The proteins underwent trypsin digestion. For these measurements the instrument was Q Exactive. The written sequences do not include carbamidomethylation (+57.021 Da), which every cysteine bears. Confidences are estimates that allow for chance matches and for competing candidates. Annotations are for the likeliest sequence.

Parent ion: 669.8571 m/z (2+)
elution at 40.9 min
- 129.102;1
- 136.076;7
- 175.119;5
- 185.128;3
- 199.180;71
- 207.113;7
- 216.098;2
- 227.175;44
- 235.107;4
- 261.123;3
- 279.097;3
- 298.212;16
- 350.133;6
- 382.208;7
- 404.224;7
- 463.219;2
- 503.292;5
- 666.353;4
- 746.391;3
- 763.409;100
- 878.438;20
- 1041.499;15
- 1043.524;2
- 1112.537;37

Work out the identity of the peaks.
{"175.12": "y1", "404.22": "y4", "503.29": "y5", "666.35": "y6", "763.41": "y7", "382.21": "y7(2+)", "878.44": "y8", "1041.50": "y9", "1112.54": "y10", "227.18": "b2", "298.21": "b3", "199.18": "a2", "185.13": "int(IA)", "207.11": "int(AY-CO)", "235.11": "int(AY)", "261.12": "int(PY)", "279.10": "int(YD)", "350.13": "int(AYD)", "463.22": "int(IAYD)", "136.08": "Y immonium"}

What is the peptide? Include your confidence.
LIAYDPYVSAAR
Conf.: 99%

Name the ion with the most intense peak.
The ion y7 accounts for m/z 763.409: the last 7 residues (PYVSAAR), charge 1+.

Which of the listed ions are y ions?
y1, y4, y5, y6, y7, y8, y9 and y10.

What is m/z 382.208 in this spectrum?
What appears at m/z 382.208 is y7(2+), namely the last 7 residues (PYVSAAR), charge 2+.